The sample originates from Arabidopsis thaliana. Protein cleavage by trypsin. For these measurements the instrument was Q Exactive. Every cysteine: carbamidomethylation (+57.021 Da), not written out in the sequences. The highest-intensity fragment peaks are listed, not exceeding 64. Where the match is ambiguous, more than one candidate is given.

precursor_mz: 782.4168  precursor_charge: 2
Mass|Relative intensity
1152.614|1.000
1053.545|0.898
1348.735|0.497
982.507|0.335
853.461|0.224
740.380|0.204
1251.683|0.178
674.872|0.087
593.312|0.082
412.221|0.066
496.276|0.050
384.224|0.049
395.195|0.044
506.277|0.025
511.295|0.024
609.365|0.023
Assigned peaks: 384.224: a4, 395.195: b4-NH3, 412.221: b4, 496.276: internal PVVAE, 506.277: y4, 511.295: b5, 593.312: y5, 609.365: internal PVVAEI, 674.872: y12^2, 740.380: y6, 853.461: y7, 982.507: y8, 1053.545: y9, 1152.614: y10, 1251.683: y11, 1348.735: y12
Candidates, best first:
1. TNPVVAEIFSLMSR (confidence 99%)
PTMs: none | Formula: C69H114N18O21S | Monoisotopic mass: 1562.8127 Da | Intensity explained: 100% | Species: Arabidopsis thaliana | Observed mass: 1562.819 Da | Stretches of unproven order: T1-N2, L11-R14